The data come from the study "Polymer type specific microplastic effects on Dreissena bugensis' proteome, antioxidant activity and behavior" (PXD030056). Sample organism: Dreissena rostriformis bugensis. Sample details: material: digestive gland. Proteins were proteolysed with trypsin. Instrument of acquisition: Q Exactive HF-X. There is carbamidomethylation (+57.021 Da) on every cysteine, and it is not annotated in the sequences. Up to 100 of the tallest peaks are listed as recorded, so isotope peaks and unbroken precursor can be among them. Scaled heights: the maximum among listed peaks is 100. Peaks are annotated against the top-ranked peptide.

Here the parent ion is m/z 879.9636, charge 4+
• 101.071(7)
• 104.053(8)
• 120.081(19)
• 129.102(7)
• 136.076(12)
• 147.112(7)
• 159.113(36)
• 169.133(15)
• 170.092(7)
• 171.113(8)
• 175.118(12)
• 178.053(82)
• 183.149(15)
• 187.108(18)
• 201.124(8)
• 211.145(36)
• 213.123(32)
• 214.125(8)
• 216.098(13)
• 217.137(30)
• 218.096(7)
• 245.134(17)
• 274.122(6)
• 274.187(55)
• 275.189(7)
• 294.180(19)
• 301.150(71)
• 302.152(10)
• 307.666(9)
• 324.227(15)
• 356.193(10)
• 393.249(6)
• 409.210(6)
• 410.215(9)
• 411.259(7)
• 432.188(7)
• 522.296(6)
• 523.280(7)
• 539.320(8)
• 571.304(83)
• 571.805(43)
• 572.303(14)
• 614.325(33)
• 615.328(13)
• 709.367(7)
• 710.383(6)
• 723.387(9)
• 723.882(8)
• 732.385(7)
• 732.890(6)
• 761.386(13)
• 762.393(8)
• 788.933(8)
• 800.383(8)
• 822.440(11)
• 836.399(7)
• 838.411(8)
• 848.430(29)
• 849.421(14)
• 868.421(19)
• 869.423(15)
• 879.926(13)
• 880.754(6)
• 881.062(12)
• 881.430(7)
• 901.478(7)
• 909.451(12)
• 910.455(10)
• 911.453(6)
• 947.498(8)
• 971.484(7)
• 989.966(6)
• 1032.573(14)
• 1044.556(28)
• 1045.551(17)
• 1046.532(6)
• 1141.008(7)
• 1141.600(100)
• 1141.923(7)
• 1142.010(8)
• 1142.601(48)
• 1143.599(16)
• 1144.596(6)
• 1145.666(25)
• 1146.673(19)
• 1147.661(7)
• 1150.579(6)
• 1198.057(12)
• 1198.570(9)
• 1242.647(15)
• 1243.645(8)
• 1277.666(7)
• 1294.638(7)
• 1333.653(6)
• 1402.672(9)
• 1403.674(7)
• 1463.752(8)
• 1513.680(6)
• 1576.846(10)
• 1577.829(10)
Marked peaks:
imm. Q	101.071
imm. M	104.053
imm. F	120.081
a2	159.113
int. IG	171.113
y1	175.118
int. PI-CO	183.149
b2	187.108
int. VT	201.124
int. PI	211.145
int. SQ	216.098
y2	274.187
y2 iso1	275.189
int. PPV	294.180
b3	301.150
b3 iso1	302.152
y5++	307.666
int. PII	324.227
int. PLIS	411.259
b4	432.188
int. PLISQ	539.320
y10++	571.304
y10++ iso1	571.805
y10++ iso2	572.303
y5	614.325
y5 iso1	615.328
b15-H2O++	723.387
b15++	732.385
b15++ iso1	732.890
y6	761.386
y6 iso1	762.393
b16++	788.933
y14-H2O++	800.383
y7	848.430
y8	947.498
y9	1044.556
y9 iso1	1045.551
y10	1141.600
y10 iso1	1142.601
y10 iso2	1143.599
y10 iso3	1144.596
b12	1150.579
y11	1242.647
y11 iso1	1243.645
b14-NH3	1333.653
y12	1402.672
y12 iso1	1403.674
b15	1463.752
b16	1576.846
What it could be:
- SVNMPIIGGHSGVTIIPLISQCTPPVSFPQDVR | near certain
Modified residues: only the fixed ones; Molecular formula: C156H254N42O46S2; Theoretical neutral mass: 3515.8269 Da; Precursor error: -0.5 ppm; Matched intensity: 61%; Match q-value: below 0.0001; Precursor neutral mass: 3515.825 Da